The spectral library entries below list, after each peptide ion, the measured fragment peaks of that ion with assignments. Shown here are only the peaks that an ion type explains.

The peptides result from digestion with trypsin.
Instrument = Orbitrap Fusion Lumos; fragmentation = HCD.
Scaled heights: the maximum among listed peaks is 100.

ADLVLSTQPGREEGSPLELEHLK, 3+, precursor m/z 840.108
mz[1540.758] = 5.9 b15 | mz[1122.614] = 7.1 y10
mz[1110.083] = 19.4 y20^2 | mz[1101.073] = 3.7 y20-H2O^2
mz[1060.549] = 100.0 y19^2 | mz[1052.536] = 5.0 b20-H2O^2
mz[1051.545] = 7.4 y19-H2O^2 | mz[1004.008] = 72.7 y18^2
mz[995.003] = 6.0 y18-H2O^2 | mz[978.553] = 13.7 y8
mz[960.493] = 25.8 y17^2 | mz[931.458] = 14.6 b18-H2O^2
mz[909.966] = 8.3 y16^2 | mz[901.457] = 8.9 y16-NH3^2
mz[845.939] = 44.2 y15^2 | mz[837.429] = 4.7 y15-NH3^2
mz[768.422] = 7.4 y6 | mz[639.382] = 5.4 y5
mz[526.298] = 5.4 y4 | mz[512.308] = 6.7 b5
mz[489.782] = 8.1 y8^2 | mz[484.312] = 3.9 a5
mz[399.223] = 27.9 b4 | mz[397.255] = 11.2 y3
mz[371.228] = 15.6 a4 | mz[300.155] = 63.6 b3
mz[260.197] = 4.2 y2 | mz[251.149] = 3.9 internal HL
mz[213.159] = 9.2 internal LV | mz[201.123] = 3.6 internal LS
mz[185.164] = 14.5 internal LV-CO
Estimated confidence: confident, 99%